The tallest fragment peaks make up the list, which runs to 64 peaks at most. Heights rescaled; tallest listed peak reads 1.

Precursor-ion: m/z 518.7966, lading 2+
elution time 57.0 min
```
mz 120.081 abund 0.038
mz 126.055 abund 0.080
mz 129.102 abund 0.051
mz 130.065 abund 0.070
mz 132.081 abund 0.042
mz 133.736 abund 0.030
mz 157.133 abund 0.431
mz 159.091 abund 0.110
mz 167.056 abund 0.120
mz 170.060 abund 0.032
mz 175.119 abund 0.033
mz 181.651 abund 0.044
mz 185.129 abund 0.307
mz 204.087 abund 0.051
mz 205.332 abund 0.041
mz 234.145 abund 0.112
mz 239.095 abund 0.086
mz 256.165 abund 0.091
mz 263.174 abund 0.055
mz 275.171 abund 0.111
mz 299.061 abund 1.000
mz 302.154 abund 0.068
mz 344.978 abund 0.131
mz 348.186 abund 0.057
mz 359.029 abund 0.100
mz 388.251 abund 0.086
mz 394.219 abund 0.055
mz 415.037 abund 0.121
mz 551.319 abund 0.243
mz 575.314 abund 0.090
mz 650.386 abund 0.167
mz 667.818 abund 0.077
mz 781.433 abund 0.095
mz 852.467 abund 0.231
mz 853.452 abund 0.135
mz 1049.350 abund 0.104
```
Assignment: ALAMVYLGAK
How sure: 0.99
Calculated mass: 1035.5787 Da | Observed mass: 1035.579 Da | Cleavage: one end was not made by the enzyme
Peak assignments: y1-H2O at 129.102 | a2 at 157.133 | b2 at 185.129 | b3 at 256.165 | y3 at 275.171 | internal-AMV at 302.154 | y4 at 388.251 | y5 at 551.319 | y6 at 650.386 | y7 at 781.433 | y8 at 852.467

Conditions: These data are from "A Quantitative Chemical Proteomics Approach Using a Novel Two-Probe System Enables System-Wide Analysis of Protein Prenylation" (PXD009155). The study's record names Homo sapiens and Mus musculus. The digest was prepared with trypsin. Instrument | Q Exactive.